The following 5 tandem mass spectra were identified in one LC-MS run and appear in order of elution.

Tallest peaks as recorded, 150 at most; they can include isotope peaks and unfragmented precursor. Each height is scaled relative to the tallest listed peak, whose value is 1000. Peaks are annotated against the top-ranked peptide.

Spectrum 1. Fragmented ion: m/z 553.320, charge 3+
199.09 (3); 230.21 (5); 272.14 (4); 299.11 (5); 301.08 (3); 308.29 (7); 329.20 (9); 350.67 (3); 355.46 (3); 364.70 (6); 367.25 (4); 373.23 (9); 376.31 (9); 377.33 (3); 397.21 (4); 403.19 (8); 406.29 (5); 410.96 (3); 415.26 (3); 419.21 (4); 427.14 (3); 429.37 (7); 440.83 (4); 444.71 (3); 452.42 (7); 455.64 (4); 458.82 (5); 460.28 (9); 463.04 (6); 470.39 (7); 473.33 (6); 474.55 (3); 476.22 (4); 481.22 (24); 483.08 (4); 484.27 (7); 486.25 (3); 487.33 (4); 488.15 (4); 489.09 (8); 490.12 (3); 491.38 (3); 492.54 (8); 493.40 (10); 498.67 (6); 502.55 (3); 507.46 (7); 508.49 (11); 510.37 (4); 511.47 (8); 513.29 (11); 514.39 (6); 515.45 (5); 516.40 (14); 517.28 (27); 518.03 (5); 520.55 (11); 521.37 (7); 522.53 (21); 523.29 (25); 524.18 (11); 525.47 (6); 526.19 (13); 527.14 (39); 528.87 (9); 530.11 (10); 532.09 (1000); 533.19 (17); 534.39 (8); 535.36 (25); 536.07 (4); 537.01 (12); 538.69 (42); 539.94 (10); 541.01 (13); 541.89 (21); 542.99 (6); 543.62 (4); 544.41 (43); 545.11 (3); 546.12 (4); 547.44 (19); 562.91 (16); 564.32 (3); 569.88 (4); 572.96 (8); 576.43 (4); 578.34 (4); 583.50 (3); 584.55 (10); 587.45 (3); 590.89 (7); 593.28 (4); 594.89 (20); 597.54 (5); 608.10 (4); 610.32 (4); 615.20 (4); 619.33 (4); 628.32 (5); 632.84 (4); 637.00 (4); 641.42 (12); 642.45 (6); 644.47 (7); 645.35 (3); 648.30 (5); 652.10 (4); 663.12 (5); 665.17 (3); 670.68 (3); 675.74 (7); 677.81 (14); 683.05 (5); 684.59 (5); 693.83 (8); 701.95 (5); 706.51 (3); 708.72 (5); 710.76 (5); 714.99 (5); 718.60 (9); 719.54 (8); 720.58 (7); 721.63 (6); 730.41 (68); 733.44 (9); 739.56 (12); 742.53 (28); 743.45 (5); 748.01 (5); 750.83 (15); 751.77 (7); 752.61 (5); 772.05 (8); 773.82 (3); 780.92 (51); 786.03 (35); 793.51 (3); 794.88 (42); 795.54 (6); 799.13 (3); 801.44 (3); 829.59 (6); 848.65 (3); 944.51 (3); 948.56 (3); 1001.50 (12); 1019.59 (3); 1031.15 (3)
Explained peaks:
b7(2+)	594.89
b10(2+)	742.53
Proposed peptide: (+229.16)-M(+15.99)NPSGVK(+229.16)PTPR (prob. 90%)

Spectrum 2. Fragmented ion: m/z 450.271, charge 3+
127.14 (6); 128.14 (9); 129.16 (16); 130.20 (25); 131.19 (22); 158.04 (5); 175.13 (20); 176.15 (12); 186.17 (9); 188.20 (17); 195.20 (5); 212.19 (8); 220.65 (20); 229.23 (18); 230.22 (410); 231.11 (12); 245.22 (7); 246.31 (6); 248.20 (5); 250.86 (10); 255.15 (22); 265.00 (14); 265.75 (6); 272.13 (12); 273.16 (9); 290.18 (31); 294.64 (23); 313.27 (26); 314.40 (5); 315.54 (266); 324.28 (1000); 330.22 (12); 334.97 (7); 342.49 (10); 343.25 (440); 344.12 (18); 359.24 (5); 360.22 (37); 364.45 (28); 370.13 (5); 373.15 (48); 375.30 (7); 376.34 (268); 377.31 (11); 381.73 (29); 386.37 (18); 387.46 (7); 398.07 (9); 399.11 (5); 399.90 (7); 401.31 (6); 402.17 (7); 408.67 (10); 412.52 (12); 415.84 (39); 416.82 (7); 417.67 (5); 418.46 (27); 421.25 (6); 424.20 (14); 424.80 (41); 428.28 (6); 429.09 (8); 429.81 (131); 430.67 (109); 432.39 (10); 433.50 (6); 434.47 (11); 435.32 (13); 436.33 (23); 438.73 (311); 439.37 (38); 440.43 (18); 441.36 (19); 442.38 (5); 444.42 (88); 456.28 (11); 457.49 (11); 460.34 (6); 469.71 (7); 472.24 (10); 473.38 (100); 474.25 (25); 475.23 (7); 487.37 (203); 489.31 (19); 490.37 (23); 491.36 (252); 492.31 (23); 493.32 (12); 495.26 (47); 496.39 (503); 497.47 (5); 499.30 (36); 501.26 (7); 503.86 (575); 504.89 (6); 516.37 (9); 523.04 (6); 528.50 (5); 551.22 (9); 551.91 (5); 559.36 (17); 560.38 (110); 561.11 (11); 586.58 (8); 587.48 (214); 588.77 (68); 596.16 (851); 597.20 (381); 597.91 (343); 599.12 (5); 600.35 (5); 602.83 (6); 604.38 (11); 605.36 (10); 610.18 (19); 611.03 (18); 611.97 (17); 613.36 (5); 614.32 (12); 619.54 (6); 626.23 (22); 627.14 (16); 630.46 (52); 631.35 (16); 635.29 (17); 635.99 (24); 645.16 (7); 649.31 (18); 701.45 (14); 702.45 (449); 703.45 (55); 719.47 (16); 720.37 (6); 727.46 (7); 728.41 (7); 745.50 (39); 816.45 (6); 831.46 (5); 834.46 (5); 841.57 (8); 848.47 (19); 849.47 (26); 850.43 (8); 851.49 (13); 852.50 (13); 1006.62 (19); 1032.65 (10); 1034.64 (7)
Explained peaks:
y1	376.34
y2	491.36
y3(2+)	324.28
y4(2+)	381.73
y6(2+)	503.86
b1	343.25
b3	587.48
b4	702.45
b5(2+)	429.81
b6(2+)	487.37
y2-H2O	473.38
y3-NH3	630.46
y4-NH3	745.50
precursor-H2O(3+)	444.42
y1 iso1	377.31
y2-H2O iso1	474.25
y2 iso1	492.31
y3-NH3 iso1	631.35
b4 iso1	703.45
Proposed peptide: (+229.16)-IPFDRDK(+229.16) (prob. 99%)

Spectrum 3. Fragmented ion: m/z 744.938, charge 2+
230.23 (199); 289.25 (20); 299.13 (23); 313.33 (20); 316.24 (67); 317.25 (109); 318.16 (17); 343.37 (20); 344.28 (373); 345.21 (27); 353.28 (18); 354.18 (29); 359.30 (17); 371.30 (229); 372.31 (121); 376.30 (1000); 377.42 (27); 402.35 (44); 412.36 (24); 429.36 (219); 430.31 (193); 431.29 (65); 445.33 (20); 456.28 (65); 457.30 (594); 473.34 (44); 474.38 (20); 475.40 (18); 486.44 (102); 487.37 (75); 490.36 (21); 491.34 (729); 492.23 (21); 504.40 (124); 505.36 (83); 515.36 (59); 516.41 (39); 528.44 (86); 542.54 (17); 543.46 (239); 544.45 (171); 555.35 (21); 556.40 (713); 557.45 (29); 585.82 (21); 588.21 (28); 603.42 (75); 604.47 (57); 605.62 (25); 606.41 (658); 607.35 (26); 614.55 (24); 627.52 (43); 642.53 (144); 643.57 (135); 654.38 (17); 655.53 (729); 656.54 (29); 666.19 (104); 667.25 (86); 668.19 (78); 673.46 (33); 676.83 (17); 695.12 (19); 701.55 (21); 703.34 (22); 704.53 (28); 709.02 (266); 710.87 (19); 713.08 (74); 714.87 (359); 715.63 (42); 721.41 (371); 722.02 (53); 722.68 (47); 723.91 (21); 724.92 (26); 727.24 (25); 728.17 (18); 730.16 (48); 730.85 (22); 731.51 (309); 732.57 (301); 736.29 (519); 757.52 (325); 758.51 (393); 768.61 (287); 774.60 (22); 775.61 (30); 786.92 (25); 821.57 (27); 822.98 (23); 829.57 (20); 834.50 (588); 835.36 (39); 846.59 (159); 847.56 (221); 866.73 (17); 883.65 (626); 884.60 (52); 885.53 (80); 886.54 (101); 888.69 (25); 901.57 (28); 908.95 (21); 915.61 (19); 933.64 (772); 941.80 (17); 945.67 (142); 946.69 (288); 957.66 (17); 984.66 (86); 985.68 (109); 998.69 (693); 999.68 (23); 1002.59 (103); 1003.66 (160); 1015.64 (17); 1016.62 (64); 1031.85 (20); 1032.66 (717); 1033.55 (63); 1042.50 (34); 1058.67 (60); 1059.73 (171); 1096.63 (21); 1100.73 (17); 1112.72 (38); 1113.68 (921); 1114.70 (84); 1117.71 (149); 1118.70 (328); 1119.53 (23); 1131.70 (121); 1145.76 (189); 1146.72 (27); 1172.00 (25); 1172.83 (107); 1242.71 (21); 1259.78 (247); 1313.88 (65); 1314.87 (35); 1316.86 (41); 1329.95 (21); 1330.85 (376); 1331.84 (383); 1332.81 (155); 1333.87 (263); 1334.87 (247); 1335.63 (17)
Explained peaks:
y1	376.30
y2	491.34
y3	606.41
y4	721.41
y5	834.50
y6	933.64
y7	1032.66
y8	1145.76
b1	344.28
b2	457.30
b3	556.40
b4	655.53
b5	768.61
b6	883.65
b7	998.69
b8	1113.68
y2-H2O	473.34
y4-H2O	703.34
y6-H2O	915.61
b8-NH3	1096.63
a1	316.24
a2	429.36
a3	528.44
a4	627.52
precursor-H2O(2+)	736.29
y1 iso1	377.42
y2 iso1	492.23
b3 iso1	557.45
y3 iso1	607.35
b4 iso1	656.54
y5 iso1	835.36
b6 iso1	884.60
b7 iso1	999.68
y7 iso1	1033.55
b8 iso1	1114.70
y8 iso1	1146.72
Proposed peptide: (+229.16)-NIVVIDDDK(+229.16) (prob. 99%)

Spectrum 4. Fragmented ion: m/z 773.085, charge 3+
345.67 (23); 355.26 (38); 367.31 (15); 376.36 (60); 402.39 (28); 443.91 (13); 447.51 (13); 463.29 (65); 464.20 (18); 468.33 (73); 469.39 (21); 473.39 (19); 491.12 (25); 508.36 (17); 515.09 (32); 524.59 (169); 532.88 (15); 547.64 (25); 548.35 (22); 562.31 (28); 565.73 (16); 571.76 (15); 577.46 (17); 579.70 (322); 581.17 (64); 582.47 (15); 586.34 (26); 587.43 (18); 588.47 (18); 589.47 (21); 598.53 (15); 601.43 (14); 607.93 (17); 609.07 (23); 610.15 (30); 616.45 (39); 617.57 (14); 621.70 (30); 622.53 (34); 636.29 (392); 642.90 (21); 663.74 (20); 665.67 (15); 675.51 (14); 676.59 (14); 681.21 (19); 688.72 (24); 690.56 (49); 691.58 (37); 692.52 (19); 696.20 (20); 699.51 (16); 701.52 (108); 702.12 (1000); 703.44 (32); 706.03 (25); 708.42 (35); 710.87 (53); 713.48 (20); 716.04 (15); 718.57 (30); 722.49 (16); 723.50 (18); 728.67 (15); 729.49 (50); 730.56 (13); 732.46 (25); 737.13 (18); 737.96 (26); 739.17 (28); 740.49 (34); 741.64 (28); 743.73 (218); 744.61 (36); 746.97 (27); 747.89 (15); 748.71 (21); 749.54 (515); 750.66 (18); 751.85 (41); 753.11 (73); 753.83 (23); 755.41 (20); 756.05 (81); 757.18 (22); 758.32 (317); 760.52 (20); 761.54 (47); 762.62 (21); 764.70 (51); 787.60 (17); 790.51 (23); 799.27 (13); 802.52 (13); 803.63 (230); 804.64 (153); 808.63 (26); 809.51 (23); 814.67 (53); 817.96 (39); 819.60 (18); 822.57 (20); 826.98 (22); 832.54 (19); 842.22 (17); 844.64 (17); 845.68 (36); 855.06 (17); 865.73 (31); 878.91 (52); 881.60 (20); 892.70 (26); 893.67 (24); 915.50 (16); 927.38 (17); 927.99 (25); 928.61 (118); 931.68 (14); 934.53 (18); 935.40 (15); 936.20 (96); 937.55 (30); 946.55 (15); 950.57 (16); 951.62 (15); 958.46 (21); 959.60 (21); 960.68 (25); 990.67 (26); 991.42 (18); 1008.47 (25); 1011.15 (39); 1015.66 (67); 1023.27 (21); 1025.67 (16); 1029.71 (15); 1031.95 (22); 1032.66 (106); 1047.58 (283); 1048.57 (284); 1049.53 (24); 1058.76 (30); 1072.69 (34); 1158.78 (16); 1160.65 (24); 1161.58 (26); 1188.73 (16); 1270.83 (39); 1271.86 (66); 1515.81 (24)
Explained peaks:
y3	463.29
y4	562.31
y6	790.51
y8	1047.58
y8(2+)	524.59
y9	1160.65
y12(2+)	758.32
b4	690.56
b5	803.63
b8(2+)	579.70
b9	1270.83
b9(2+)	636.29
y3 iso1	464.20
b5 iso1	804.64
Proposed peptide: (+229.16)-HPLILPQELPC(+57.02)DLVC(+57.02)QR (prob. 99%)

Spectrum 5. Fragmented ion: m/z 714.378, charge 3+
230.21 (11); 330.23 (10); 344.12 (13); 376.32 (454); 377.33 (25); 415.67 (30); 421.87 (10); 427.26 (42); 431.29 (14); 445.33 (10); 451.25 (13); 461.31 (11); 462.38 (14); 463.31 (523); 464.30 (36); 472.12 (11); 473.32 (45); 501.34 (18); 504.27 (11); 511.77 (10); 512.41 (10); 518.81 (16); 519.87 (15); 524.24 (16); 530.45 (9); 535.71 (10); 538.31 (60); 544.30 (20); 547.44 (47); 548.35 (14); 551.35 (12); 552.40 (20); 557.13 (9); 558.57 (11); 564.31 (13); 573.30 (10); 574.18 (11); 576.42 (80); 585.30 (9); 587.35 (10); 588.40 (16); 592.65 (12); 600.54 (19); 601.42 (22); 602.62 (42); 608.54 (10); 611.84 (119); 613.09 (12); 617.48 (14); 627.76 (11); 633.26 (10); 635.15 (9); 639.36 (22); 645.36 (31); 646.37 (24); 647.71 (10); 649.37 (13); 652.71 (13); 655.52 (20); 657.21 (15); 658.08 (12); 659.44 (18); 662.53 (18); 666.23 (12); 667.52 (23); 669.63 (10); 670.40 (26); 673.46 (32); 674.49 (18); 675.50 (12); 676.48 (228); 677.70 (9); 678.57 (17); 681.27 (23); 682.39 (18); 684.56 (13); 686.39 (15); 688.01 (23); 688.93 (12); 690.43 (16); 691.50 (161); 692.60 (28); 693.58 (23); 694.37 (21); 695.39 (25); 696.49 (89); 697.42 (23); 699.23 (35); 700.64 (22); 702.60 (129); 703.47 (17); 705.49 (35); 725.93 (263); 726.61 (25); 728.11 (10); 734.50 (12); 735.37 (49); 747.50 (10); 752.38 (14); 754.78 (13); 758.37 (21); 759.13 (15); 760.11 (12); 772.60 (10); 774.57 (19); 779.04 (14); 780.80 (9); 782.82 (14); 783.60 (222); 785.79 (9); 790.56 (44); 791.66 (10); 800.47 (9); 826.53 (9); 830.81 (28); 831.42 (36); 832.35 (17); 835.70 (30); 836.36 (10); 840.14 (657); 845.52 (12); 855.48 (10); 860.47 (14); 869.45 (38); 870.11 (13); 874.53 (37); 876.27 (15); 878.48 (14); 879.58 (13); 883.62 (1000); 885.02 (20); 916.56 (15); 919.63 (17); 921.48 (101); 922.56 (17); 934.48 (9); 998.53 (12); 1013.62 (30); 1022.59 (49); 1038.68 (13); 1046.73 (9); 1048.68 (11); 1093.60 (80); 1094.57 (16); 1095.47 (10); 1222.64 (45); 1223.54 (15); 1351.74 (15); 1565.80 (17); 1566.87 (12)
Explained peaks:
y1	376.32
y2	463.31
y3	576.42
y4	691.50
y5	790.56
b5	735.37
b6	921.48
b7	1022.59
b8	1093.60
b8(2+)	547.44
b9	1222.64
b9(2+)	611.84
b10(2+)	676.48
b11(2+)	725.93
b12(2+)	783.60
b13(2+)	840.14
b14(2+)	883.62
y4-H2O	673.46
b8-H2O(2+)	538.31
b10-H2O(2+)	667.52
b14-H2O(2+)	874.53
a3	473.32
y1 iso1	377.33
y2 iso1	464.30
y4-H2O iso1	674.49
y4 iso1	692.60
y5 iso1	791.66
b6 iso1	922.56
b8 iso1	1094.57
b9 iso1	1223.54
Proposed peptide: (+229.16)-AEASFWTAEEVDLSK(+229.16) (prob. 99%)

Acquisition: Source species: Homo sapiens. The sample: run type: fraction series; strain: Jurkat; material: cells; health: T-cell acute lymphoblastic leukemia cell line; time: 4 hours; tmt channels: vehicle (DMSO) x3, ALV1 1 µM, ALV2 1 µM; fraction: 21. The digesting enzyme was trypsin. Fragmentation was carried out by CID, with Orbitrap Fusion Lumos as the instrument. Expect fragment mass errors of up to 0.5 m/z.